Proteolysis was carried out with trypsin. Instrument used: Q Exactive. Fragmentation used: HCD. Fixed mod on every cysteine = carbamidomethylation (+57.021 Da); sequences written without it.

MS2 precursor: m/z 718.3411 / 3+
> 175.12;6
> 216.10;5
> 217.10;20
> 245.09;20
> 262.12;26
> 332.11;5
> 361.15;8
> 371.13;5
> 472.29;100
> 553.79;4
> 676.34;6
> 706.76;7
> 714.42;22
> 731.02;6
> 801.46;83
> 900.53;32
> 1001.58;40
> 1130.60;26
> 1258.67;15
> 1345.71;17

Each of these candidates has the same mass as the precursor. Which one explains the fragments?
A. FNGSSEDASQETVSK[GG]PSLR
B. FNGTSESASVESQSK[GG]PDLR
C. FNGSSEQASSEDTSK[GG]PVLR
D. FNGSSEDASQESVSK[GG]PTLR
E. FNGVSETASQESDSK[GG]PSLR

A. b and y ions matched: 9 for A, 2 for B, 2 for C, 6 for D and 5 for E.

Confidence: 0.99
Peaks accounted for:
| m/z | ion |
|---|---|
| 472.29 | y(4) |
| 801.46 | y(6) |
| 1001.58 | y(8) |
| 900.53 | y(7) |
| 262.12 | b(2) |
| 714.42 | y(5) |
| 245.09 | b(2)-NH3 |
| 1345.71 | y(11) |
| 1258.67 | y(10) |
| 175.12 | y(1) |
| 332.11 | internal-SED |
| 216.10 | internal-SQ |